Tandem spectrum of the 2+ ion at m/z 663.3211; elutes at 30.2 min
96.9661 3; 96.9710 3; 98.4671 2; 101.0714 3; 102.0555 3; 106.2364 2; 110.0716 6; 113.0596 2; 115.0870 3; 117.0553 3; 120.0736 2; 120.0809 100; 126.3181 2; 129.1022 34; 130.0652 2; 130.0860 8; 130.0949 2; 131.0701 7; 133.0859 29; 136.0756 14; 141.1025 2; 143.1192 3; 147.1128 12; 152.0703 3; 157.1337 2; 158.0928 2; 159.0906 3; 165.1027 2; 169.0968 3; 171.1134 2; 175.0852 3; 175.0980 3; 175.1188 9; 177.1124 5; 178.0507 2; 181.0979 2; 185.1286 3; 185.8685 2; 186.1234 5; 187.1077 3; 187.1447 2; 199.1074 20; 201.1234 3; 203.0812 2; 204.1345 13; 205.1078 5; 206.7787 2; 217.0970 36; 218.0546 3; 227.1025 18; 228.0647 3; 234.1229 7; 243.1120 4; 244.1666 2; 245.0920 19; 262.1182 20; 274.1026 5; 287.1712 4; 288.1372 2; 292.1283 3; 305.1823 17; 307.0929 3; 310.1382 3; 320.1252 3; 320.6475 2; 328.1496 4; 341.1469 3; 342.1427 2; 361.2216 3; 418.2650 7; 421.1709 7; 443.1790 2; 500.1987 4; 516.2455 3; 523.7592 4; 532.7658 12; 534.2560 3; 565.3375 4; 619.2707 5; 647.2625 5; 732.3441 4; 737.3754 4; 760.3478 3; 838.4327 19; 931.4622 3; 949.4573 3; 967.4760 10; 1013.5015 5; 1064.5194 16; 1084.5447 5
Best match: FNPETD(cam)FLTGK, probable, 90%
Mods: carbamidomethylation on D6; Chemical formula: C60H88N14O20; Calculated monoisotopic mass: 1324.6299 Da; Mass error: -1.7 ppm; Share of listed intensity explained: 63%; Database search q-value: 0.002; Precursor neutral mass: 1324.628 Da; Residues whose order the peaks leave open: F1-N2
Annotation: 120.0809: imm(F) | 129.1022: y(1)-H2O+ | 199.1074: int PE-CO | 262.1182: b(2)+ | 838.4327: y(7)+ | 245.0920: b(2)-NH3+ | 227.1025: int PE | 305.1823: y(3)+ | 1064.5194: y(9)+ | 204.1345: y(2)+ | 532.7658: y(9)++ | 147.1128: y(1)+ | 967.4760: y(8)+ | 130.0860: y(1)-NH3+ | 421.1709: int TD(cam)F | 418.2650: y(4)+ | 234.1229: a(2)+ | 647.2625: int PETD(cam)F | 186.1234: y(2)-H2O+ | 274.1026: int TD(cam) | 737.3754: y(6)+ | 328.1496: int PET | 565.3375: y(5)+ | 523.7592: y(9)-H2O++ | 287.1712: y(3)-H2O+ | 500.1987: int PETD(cam) | 187.1077: y(2)-NH3+ | 102.0555: imm(E) | 534.2560: int TD(cam)FL | 310.1382: int PET-H2O | 341.1469: int NPE | 760.3478: int PETD(cam)FL | 292.1283: int D(cam)F-CO | 949.4573: y(8)-H2O+ | 320.1252: int D(cam)F | 342.1427: b(3)-NH3+

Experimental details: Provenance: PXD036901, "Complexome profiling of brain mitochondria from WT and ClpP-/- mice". Sampled organism(s): Mus musculus. The study asks which endogenous mitochondrial proteins are substrates or partners of the CLPXP machinery by comparing native complex migration in mitochondria from wild-type and Clpp knockout mice. Brain mitochondria from one mouse per genotype were separated by blue native electrophoresis. Each gel lane was cut into fractions that were analysed by LC-MS/MS for complexome profiling. Conditions of this sample: run type: fraction series; material: brain mitochondria; genotype: Clpp knockout; extract: digitonin-solubilised mitochondrial complexes. Enzyme used for proteolysis: trypsin. Spectra were acquired by HCD fragmentation; the instrument was Q Exactive.